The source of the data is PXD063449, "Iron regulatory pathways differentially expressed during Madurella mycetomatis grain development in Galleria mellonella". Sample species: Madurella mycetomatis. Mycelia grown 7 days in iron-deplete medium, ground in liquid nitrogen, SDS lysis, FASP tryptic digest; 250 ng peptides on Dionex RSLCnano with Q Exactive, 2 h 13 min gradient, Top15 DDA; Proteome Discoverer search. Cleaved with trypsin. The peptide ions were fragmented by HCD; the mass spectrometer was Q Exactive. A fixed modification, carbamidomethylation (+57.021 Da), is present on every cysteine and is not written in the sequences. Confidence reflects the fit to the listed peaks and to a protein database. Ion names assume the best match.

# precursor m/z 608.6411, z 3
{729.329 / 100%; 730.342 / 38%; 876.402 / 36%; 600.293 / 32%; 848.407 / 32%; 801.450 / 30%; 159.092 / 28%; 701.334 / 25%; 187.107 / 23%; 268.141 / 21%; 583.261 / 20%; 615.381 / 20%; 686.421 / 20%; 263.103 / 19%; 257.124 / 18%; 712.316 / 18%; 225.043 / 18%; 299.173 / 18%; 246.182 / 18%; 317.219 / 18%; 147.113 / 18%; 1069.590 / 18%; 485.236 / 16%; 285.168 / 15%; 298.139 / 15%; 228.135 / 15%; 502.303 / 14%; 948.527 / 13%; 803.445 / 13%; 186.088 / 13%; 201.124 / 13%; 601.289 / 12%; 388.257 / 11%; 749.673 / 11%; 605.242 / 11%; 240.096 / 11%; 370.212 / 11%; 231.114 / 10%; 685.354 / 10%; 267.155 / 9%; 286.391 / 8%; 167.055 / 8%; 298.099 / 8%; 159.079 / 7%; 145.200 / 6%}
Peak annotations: 147.11 y1 +K, 246.18 y2 +V, 317.22 y3 +A, 388.26 y4 +A, 502.30 y5 +N, 615.38 y6 +L, 686.42 y7 +A, 801.45 y8 +D, 948.53 y9 +F, 285.17 b2 +QR, 600.29 b4 +WE, 729.33 b5 +E, 876.40 b6 +F, 267.16 b2-18, 268.14 b2-17, 583.26 b4-17, 712.32 b5-17, 701.33 a5, 848.41 a6, 186.09 int(NA), 228.14 int(LN), 257.12 int(NAA), 263.10 int(FD), 299.17 int(ALN), 370.21 int(ALNA), 159.09 immonium W
Interpretation: QRWEEFFDALNAAVK, probability 99%
PTMs: none | Calculated monoisotopic mass: 1822.9002 Da | Mass error: +0.7 ppm | Matched intensity: 70% | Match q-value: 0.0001 | Observed mass: 1822.901 Da